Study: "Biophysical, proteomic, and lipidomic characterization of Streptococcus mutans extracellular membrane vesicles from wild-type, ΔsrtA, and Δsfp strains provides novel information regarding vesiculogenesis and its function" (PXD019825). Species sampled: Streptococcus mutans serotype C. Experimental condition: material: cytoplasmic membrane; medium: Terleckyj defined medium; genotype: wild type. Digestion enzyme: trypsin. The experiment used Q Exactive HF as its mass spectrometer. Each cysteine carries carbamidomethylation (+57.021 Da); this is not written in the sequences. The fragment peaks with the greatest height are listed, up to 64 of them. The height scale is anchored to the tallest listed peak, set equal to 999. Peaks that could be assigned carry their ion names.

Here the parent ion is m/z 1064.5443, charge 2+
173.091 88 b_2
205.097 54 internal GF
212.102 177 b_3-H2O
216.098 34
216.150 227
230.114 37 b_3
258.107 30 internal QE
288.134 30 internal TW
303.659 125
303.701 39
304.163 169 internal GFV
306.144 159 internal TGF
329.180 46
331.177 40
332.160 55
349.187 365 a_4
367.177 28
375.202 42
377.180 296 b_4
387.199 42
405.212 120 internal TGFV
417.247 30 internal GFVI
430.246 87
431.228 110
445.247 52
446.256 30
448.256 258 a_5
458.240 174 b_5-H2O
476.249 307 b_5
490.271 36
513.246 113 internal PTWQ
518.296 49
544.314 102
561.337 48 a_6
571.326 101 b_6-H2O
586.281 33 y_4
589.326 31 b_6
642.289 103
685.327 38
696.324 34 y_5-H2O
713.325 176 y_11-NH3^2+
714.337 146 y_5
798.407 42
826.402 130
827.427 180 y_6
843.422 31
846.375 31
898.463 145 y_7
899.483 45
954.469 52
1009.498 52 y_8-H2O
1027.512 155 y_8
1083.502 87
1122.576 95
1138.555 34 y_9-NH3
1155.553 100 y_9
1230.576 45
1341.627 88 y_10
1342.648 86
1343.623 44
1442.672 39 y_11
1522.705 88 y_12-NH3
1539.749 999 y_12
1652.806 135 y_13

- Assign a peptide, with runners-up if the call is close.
  ATGFVIPTWQEALQEFYK (confidence 0.99)

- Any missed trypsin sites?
  It has none.

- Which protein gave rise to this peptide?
  dTDP-4-dehydrorhamnose reductase (rmlD, O33664), residues 262 to 279; number of other genes with the same peptide: 1.

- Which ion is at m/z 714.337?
  mz=714.337; ion=y_5; description=the last 5 residues (QEFYK), charge 1+